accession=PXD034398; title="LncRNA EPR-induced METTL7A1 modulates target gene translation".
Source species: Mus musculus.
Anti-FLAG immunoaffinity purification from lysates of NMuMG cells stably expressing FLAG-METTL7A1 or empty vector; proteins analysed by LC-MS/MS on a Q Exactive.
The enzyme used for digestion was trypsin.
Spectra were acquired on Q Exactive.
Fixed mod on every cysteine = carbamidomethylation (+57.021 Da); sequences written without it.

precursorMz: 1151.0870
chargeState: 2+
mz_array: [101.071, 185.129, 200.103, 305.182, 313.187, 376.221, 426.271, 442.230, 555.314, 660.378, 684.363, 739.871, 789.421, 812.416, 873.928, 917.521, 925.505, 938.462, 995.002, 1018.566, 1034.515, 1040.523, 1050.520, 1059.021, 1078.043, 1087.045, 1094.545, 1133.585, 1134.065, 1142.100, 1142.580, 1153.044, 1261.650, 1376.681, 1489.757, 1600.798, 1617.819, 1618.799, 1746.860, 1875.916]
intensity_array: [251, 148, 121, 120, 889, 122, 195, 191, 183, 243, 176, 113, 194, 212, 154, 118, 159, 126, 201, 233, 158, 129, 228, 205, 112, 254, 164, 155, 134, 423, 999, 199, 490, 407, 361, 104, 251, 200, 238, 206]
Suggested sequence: IAQLEEQLDNETKERQAASK
Reliability: 99%
Next best: nothing close
Mods: none
Monoisotopic mass: 2300.1608 Da
Mass error: -0.6 ppm
Intensity explained: 89%
Bond coverage: 17 of 19
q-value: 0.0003
Organism: Mus musculus
Precursor neutral mass: 2300.159 Da
Residues whose order the peaks leave open: N10-E11, R15-Q16
Assigned peaks:
- precursor-NH3 2+, 1142.580
- b3, 313.187
- y11, 1261.650
- precursor-H2O 2+, 1142.100
- y12, 1376.681
- y13, 1489.757
- y14, 1617.819
- immonium Q, 101.071
- y6, 660.378
- y15, 1746.860
- y9, 1018.566
- y18-NH3 2+, 1050.520
- b7, 812.416
- y16, 1875.916
- y18 2+, 1059.021
- y17 2+, 995.002
- b4, 426.271
- y7, 789.421
- int AQLE, 442.230
- b5, 555.314
- b6, 684.363
- y19 2+, 1094.545
- b8, 925.505
- b18 2+, 1034.515
- y15 2+, 873.928
- b2, 185.129
- b9, 1040.523
- y16 2+, 938.462
- y4, 376.221
- int AQ, 200.103
- y3, 305.182
- y8, 917.521
- b19 2+, 1078.043
- y14-NH3, 1600.798